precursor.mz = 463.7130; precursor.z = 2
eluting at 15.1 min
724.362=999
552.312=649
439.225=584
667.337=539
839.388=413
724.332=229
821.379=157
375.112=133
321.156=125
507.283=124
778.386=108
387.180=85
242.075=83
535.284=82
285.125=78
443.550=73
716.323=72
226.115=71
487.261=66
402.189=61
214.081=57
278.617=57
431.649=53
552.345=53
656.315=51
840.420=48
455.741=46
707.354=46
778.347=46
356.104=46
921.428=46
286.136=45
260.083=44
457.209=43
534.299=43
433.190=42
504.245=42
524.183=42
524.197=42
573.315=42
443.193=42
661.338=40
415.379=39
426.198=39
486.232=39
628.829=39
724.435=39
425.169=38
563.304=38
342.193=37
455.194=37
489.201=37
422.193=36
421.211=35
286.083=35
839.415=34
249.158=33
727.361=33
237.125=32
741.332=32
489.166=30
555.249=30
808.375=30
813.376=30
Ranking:
- SDGDLTYR (99%)
Modified residues: none
Molecular formula: C38H59N11O16
Calculated monoisotopic mass: 925.4141 Da
Error: -2.9 ppm
Explained intensity: 61%
Backbone bonds with an ion: 5 of 7
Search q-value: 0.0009
Protein match: Methyl-accepting chemotaxis protein (CCNA_00348, A0A0H3C535)
Organism: Caulobacter vibrioides
Specificity: one end was not made by the enzyme
Order not shown by the fragments: T6-R8
Labelled peaks: b3-18 = 242.075, b3 = 260.083, int. GDL = 286.136, y2-17 = 321.156, b4 = 375.112, y3-18 = 421.211, y3-17 = 422.193, y3 = 439.225, parent-17^2 = 455.194, y4-18 = 534.299, y4-17 = 535.284, y4 = 552.312, y5 = 667.337, y6 = 724.362, y7-18 = 821.379, y7 = 839.388

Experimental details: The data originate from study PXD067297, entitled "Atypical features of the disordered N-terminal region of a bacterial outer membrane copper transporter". Source species: Caulobacter vibrioides NA1000. The proteins had been digested by trypsin. Acquisition was done on timsTOF Pro.